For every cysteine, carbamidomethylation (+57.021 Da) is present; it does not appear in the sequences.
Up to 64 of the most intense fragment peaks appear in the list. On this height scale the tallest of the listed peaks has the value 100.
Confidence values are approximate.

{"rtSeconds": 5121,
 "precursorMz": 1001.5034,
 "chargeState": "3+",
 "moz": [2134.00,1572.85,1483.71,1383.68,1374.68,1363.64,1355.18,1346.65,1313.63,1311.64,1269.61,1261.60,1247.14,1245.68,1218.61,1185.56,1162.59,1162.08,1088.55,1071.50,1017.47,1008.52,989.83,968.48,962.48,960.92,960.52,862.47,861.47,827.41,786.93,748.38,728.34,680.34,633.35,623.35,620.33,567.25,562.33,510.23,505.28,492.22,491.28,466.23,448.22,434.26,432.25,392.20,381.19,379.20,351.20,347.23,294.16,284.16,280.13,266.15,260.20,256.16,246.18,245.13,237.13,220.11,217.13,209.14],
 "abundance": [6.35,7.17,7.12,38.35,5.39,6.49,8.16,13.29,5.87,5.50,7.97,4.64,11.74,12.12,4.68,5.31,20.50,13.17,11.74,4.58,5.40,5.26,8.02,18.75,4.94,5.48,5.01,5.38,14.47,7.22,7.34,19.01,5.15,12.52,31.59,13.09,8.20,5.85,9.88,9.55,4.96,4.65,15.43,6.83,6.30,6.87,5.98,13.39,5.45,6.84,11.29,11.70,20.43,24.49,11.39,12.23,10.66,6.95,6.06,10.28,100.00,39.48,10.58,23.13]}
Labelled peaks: a2 = 209.14 | b2 = 237.13 | y2 = 260.20 | b3 = 294.16 | y3 = 347.23 | b4 = 381.19 | y4 = 434.26 | y5 = 491.28 | b5-H2O = 492.22 | b5 = 510.23 | y6 = 562.33 | b6 = 567.25 | y12++ = 623.35 | y7 = 633.35 | b7 = 680.34 | y8 = 748.38 | y15++ = 786.93 | b8 = 827.41 | y9 = 861.47 | y10 = 960.52 | y27+++ = 968.48 | y19++ = 1008.52 | b19++ = 1071.50 | y20++ = 1088.55 | y21++ = 1162.08 | y21++ iso1 = 1162.59 | b21++ = 1185.56 | y22++ = 1218.61 | y12 = 1245.68 | y23++ = 1247.14 | y24++ = 1311.64 | y25-NH3++ = 1346.65 | y25++ = 1355.18 | b26-NH3++ = 1363.64 | y26-H2O++ = 1374.68 | y26++ = 1383.68 | y15 = 1572.85
Sequence: VHGSEGLFCTINDVIDREVLDAAGSSLK
Reliability: 99%
Not ruled out: n/a
Modifications: only the fixed ones
Elemental formula: C128H208N36O45S
Theoretical neutral mass: 3001.4815 Da
Precursor mass error: +2.3 ppm
Explained intensity: 68%
Bond coverage: 20 of 27
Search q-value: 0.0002
Organism: Dreissena polymorpha
Observed mass: 3001.488 Da
Order taken from the database: T10-D13, V14-D16, R17-E18, L27-K28

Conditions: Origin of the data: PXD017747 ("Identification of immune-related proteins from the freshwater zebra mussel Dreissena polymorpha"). The material is from Dreissena polymorpha. The digesting enzyme was trypsin. MS/MS acquired on Q Exactive HF.